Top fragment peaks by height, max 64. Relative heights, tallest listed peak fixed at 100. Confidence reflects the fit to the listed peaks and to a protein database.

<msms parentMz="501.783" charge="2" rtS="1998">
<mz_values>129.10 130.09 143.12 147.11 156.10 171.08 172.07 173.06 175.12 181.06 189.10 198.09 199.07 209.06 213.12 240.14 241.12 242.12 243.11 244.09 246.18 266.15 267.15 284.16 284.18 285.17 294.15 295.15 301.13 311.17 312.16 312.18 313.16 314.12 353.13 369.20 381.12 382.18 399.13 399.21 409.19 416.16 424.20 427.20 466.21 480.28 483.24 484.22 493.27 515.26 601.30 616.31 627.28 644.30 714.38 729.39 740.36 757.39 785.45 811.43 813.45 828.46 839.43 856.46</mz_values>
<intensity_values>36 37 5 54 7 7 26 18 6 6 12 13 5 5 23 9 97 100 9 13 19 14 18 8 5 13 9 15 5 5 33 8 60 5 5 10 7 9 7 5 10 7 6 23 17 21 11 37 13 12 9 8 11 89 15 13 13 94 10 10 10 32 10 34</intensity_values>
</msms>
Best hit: [Carbamyl]-LSRDELVK (85%)
Mods: carbamylation on the N-terminus | Calculated monoisotopic mass: 1001.5506 Da | Cleavages seen: 4 of 7 | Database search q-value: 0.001 | Organism: Homo sapiens
Fragment annotation: 129.10 a1, 130.09 y1-NH3, 147.11 y1, 246.18 y2, 493.27 precursor-NH3 2+, 515.26 b4, 616.31 a5, 627.28 b5-NH3, 644.30 b5, 729.39 a6, 740.36 b6-NH3, 757.39 b6, 828.46 y7-H2O, 839.43 b7-NH3, 856.46 b7

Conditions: Organism: Homo sapiens. Sample conditions: material: nucleus pulposus; clinical group: adolescent idiopathic scoliosis (young, non-degenerated); treatment: ex vivo explant culture with heavy arginine and lysine in hypoxia (1% oxygen); time: 7 days; medium: arginine- and lysine-free alpha-MEM with 10% dialysed FBS, Arg6 and Lys4. Cleavage enzyme: trypsin. Which instrument and fragmentation? Orbitrap Fusion Lumos and HCD.